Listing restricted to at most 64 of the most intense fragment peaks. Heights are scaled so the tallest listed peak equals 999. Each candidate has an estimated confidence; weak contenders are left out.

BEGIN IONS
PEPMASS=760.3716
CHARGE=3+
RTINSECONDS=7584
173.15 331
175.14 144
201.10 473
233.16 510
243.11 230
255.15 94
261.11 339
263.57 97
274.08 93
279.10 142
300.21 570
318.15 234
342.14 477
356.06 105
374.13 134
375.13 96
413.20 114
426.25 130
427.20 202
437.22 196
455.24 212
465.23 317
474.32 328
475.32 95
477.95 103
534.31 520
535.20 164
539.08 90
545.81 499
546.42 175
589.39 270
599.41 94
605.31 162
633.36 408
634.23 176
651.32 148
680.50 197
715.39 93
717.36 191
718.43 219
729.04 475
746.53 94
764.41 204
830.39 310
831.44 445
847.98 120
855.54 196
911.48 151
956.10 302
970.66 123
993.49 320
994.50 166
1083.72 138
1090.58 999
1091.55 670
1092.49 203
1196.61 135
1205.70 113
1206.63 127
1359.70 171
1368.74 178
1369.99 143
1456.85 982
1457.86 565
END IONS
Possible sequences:
- (+42.01)-AFGFSVIFYDPYLQDGIER | 0.80
- another sequence or form | 0.20
Measured neutral mass: 2278.093 Da
Fragment assignments:
m/z 175.14: y1
m/z 233.16: a2
m/z 243.11: b2-H2O
m/z 261.11: b2
m/z 300.21: b3-H2O
m/z 318.15: b3
m/z 437.22: a4
m/z 465.23: b4
m/z 474.32: y4
m/z 475.32: y4 13C
m/z 534.31: b5-H2O
m/z 535.20: b5-H2O 13C
m/z 545.81: y9^2
m/z 589.39: y5
m/z 633.36: b6-H2O
m/z 634.23: b6-H2O 13C
m/z 651.32: b6
m/z 717.36: y6
m/z 764.41: b7
m/z 830.39: y7
m/z 855.54: y14-H2O^2
m/z 911.48: b8
m/z 993.49: y8
m/z 994.50: y8 13C
m/z 1083.72: y18^2
m/z 1090.58: y9
m/z 1091.55: y9 13C
m/z 1205.70: y10
m/z 1368.74: y11

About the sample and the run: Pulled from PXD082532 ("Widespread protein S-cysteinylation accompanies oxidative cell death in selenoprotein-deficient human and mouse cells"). Species in the dataset: Homo sapiens and Mus musculus. Conditions of this sample: extract: in-gel tryptic digest. Enzyme used for proteolysis: trypsin. MS/MS on Orbitrap Fusion Lumos, fragmentation by HCD. Expect fragment mass errors of up to 0.5 m/z.